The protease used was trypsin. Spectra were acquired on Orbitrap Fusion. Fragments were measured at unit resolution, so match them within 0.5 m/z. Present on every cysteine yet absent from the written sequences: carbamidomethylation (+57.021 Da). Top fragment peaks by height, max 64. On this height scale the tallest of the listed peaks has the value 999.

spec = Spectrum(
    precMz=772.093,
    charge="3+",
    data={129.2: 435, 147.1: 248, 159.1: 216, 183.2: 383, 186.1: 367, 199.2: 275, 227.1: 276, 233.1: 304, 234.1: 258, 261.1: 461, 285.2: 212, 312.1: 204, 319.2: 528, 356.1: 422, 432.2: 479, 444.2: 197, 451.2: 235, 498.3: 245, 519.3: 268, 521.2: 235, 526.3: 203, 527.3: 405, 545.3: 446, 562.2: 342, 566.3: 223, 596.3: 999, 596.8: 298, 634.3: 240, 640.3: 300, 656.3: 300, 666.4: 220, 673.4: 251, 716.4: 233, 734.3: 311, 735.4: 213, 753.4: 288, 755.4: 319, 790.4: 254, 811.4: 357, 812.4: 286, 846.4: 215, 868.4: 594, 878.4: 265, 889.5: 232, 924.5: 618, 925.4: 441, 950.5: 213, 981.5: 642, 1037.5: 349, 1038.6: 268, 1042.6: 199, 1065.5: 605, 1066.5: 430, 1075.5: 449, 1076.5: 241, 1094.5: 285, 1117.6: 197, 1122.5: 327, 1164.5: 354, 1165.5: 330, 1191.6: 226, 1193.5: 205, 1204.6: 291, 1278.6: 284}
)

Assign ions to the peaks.
147.1 = y1, 319.2 = y3, 432.2 = y4, 545.3 = y5, 673.4 = y6, 950.5 = y8, 1065.5 = y9, 1164.5 = y10, 753.4 = y20(3+), 186.1 = b2, 285.2 = b3, 596.3 = b6, 811.4 = b8, 924.5 = b9, 1037.5 = b10, 519.3 = b10(2+), 1075.5 = b20-H2O(2+), 925.4 = b9 13C, 1038.6 = b10 13C, 1066.5 = y9 13C

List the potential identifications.
GKVPVDSQLILVDNYQLIGDK (prob. 99%)

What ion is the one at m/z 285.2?
The peak at m/z 285.2 is b3: the first 3 residues (GKV), charge 1+.

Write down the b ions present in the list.
b2, b3, b6, b8, b9 and b10.